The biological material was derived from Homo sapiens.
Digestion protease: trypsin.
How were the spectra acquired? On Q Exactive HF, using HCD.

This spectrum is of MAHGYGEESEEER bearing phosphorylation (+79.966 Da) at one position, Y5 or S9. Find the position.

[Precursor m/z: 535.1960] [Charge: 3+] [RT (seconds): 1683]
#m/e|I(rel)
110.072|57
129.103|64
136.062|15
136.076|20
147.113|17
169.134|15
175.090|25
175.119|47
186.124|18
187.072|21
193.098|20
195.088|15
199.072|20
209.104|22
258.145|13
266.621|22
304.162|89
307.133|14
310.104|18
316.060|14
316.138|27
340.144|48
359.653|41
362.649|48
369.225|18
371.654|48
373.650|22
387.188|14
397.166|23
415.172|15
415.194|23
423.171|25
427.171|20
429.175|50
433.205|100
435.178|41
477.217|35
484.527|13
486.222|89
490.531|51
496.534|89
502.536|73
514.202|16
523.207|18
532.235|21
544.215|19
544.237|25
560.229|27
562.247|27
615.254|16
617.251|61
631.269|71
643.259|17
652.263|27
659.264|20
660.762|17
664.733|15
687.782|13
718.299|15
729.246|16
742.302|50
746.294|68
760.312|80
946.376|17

The modification is located at S9, i.e. MAHGYGEES(+79.97)EEER. On the basis of b5 at 560.229, b6 at 617.251 and b7 at 746.294, the site that fits is S9, not Y5.

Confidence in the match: very high
Annotation:
ion	m/z
y1	175.119
y2	304.162
y3	433.205
y4	562.247
y5	729.246
b3	340.144
b4	397.166
b5	560.229
b6	617.251
b7	746.294
b7^2+	373.650
y3-H2O	415.194
y4-H2O	544.237
y5-H3PO4	631.269
y5-H3PO4^2+	316.138
y6-H3PO4	760.312
y8-H3PO4	946.376
y11-H3PO4^2+	652.263
y12-H3PO4^2+	687.782
a2	175.090
a5	532.235
a7	718.299
precursor-H3PO4^3+	502.536
internal GE	187.072
internal HG	195.088
internal AH	209.104
internal HGYG	415.172
Imm-H	110.072
Imm-Y	136.076